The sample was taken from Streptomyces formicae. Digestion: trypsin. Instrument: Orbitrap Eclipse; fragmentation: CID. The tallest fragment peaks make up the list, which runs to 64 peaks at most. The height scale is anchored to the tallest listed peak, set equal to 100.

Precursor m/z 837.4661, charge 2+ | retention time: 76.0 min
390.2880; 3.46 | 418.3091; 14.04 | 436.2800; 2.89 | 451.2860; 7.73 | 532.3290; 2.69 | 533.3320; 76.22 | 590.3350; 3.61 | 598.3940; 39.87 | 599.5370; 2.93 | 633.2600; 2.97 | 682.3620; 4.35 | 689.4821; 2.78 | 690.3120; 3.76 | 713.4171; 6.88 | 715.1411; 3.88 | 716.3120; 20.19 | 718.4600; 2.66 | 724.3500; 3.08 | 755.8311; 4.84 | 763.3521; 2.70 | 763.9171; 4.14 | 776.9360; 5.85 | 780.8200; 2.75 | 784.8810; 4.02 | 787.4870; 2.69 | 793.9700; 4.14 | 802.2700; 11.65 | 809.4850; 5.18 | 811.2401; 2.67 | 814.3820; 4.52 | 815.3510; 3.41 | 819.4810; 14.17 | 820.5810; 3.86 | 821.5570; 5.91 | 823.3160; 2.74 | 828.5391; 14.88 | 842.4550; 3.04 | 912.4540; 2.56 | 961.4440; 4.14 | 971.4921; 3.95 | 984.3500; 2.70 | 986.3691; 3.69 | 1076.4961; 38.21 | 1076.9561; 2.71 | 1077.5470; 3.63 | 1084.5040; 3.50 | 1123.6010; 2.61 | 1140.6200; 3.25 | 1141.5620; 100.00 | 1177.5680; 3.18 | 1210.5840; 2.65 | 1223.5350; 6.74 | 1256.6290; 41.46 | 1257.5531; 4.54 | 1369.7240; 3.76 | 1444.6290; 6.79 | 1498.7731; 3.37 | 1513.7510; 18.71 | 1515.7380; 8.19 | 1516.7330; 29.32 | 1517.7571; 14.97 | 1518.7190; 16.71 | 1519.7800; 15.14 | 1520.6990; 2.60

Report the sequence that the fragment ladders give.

Precursor (2+) at m/z 837.4661: neutral mass 1672.918 Da.

Reading the y ions from the C-terminus, with water plus a proton (19.018) as the start:
y2 598.3940: +579.3762 = perhaps F + K(+304.21) (order unknown)
y3 713.4171: +115.0231 = D
y4 842.4550: +129.0379 = E
y5 971.4921: +129.0371 = E
y? 1256.6290: +285.1369 = perhaps E + R, or V + W (order unknown)
Step from the last y ion to MH+: 417.30 = L/I with the terminal +304.21

We read the b series from the N-terminus, starting from a proton (1.007):
b1 418.3091: +417.3018 = L/I with the terminal +304.21
b2 533.3320: +115.0229 = D
b3 590.3350: +57.0030 = G

Across the two ladders, b 590.3350 to the complement of y 971.4921: 113.11 = L/I

That gives (+304.21)-LDGLEED{579.3762}; these steps do not settle the rest. L = Leu or Ile.

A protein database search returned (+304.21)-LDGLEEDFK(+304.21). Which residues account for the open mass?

Gap 579.3762 -> FK(+304.21) (579.371)
Calculated mass 1672.917 Da; observed 1672.918 Da.

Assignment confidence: 99%
Annotated peaks: [(390.2880, "a1"), (418.3091, "b1"), (533.3320, "b2"), (590.3350, "b3"), (598.3940, "y2"), (713.4171, "y3"), (842.4550, "y4"), (971.4921, "y5"), (1123.6010, "y7-H2O"), (1141.5620, "y7"), (1256.6290, "y8")]